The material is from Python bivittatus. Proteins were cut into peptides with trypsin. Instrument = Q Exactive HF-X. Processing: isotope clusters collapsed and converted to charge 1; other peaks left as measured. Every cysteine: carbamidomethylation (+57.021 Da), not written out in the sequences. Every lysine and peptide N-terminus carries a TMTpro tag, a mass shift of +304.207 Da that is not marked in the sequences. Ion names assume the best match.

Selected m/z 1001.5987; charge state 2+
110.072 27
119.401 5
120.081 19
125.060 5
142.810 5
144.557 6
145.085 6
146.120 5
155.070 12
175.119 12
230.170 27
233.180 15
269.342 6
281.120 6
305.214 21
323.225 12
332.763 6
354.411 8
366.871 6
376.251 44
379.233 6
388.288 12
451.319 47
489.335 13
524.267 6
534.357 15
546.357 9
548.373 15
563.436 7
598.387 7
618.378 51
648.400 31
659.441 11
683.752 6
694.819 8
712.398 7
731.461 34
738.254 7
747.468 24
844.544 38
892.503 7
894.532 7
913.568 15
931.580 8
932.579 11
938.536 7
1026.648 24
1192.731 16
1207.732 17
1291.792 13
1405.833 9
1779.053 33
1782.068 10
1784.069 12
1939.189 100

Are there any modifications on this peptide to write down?
Yes. Reportable: oxidation on M11.

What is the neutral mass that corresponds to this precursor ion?
2001.183 Da, where the mass equals 2 times (m/z − 1.00728).

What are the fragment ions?
618.378 (b3), 451.319 (y1), 376.251 (b1), 844.544 (b5), 731.461 (b4), 648.400 (y3-CH4SO), 747.468 (y4-CH4SO), 1026.648 (b7-H2O), 305.214 (tag ion), 120.081 (imm. F), 1207.732 (y8-CH4SO), 534.357 (y2-CH4SO), 913.568 (b6-H2O), 489.335 (b2), 931.580 (b6), 712.398 (y3), 894.532 (y5-CH4SO)

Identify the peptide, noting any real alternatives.
ALEILSLFVNM(ox)K
Assignment confidence: 99%

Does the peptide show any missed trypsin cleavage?
The peptide contains none.

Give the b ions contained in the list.
b1, b2, b3, b4, b5 and b6.

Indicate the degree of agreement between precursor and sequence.
Calculated m/z 1001.5988 implies an error of -0.1 ppm.